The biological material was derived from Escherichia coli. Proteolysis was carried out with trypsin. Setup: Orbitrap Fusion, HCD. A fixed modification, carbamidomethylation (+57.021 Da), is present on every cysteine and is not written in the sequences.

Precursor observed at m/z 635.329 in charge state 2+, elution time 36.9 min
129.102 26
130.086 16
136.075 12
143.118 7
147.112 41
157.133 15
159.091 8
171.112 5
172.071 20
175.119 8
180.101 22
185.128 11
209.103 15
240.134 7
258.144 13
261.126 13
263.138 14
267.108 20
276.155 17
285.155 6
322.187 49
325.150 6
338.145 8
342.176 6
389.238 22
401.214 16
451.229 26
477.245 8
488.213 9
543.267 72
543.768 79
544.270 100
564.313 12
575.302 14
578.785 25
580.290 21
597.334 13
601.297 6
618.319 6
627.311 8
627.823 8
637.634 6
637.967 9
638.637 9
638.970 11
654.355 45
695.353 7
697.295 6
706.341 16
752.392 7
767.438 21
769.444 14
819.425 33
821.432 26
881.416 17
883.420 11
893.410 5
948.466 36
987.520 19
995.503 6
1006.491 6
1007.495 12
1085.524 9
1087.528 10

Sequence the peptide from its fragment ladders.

The precursor sits at m/z 635.329 with charge 2+, so the neutral mass is 1268.643 Da.

y ladder, starting at 19.018 for water plus a proton, read from the C-terminus:
y1 147.112: +128.094 = K
y2 276.155: +129.043 = E
y3 389.238: +113.083 = L/I
y(n) 575.302: +186.064 = a gap, perhaps W, or A + D, or E + G
y(n) 706.341: +131.039 = M
y(n) 819.425: +113.084 = L/I
y(n) 948.466: +129.041 = E
y(n) 1085.524: +137.058 = H
Between the last y ion and the whole peptide (MH+): 184.13 = a gap, perhaps A + L/I

b ladder, read from the N-terminal end, beginning with a proton (1.007):
b2 185.128: +184.121 = a gap, perhaps A + L/I
b3 322.187: +137.059 = H
b4 451.229: +129.042 = E
b5 564.313: +113.084 = L/I
b6 695.353: +131.040 = M
b(n) 881.416: +186.063 = a gap, perhaps W, or A + D, or E + G
Remainder from the last b ion to MH+ minus water: 370.22 = a stretch that the mass alone does not identify

From these steps alone: [184.121 Da]HELM[186.063 Da]LEK. Each L may be isoleucine.

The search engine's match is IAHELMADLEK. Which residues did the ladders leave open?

The gap of 184.121 is IA, calculated 184.121.
The gap of 186.063 is AD, calculated 186.064.
The whole peptide comes to 1268.643 Da, against 1268.643 measured.

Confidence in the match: near certain
Marked peaks: 147.112 -> y1; 276.155 -> y2; 389.238 -> y3; 575.302 -> y5; 706.341 -> y6; 819.425 -> y7; 948.466 -> y8; 1085.524 -> y9; 543.267 -> y9^2; 578.785 -> y10^2; 185.128 -> b2; 322.187 -> b3; 451.229 -> b4; 564.313 -> b5; 695.353 -> b6; 881.416 -> b8; 129.102 -> y1-18; 130.086 -> y1-17; 258.144 -> y2-18; 401.214 -> y7-18^2; 157.133 -> a2; 209.103 -> AH internal; 267.108 -> HE internal; 338.145 -> AHE internal; 543.768 -> y9^2 iso1; 544.270 -> y9^2 iso2